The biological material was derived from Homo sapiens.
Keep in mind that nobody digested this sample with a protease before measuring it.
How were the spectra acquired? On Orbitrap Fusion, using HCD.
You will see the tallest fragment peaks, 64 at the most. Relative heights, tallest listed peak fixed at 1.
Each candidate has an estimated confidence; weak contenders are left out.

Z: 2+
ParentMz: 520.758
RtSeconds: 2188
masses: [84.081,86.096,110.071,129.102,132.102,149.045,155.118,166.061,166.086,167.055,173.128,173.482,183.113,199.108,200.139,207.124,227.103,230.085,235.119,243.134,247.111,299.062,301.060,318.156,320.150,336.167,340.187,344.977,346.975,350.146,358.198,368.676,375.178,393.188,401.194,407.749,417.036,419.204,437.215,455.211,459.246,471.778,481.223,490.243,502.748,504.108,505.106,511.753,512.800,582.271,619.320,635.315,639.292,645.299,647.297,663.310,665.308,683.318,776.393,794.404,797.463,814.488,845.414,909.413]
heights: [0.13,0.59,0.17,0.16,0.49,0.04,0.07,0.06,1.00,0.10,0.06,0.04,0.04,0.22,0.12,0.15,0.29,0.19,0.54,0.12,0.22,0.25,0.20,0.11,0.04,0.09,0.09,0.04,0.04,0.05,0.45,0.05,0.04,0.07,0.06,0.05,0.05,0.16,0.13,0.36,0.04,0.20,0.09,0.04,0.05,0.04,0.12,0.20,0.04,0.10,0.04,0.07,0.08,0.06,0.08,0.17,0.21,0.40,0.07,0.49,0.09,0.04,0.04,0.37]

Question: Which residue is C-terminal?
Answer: L/I, leucine or isoleucine.

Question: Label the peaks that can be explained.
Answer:
132.102  y1
358.198  y3
459.246  y4
794.404  y7
247.111  b2
481.223  b4
582.271  b5
683.318  b6
909.413  b8
455.211  b8++
243.134  y2-H2O
340.187  y3-H2O
776.393  y7-H2O
183.113  b2-CH4SO
619.320  b6-CH4SO
665.308  b6-H2O
845.414  b8-CH4SO
511.753  precursor-H2O++
199.108  int TP
207.124  int PH-CO
227.103  int PE
235.119  int PH
318.156  int PHT-H2O
336.167  int PHT
437.215  int PHTT
663.310  int PHTTPE
86.096  Imm-L/I
110.071  Imm-H

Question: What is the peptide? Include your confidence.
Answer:
  VM(+15.99)PHTTPEL: 99%

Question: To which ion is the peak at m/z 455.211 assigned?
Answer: m/z 455.211: b8++, the first 8 residues (VMPHTTPE), charge 2+.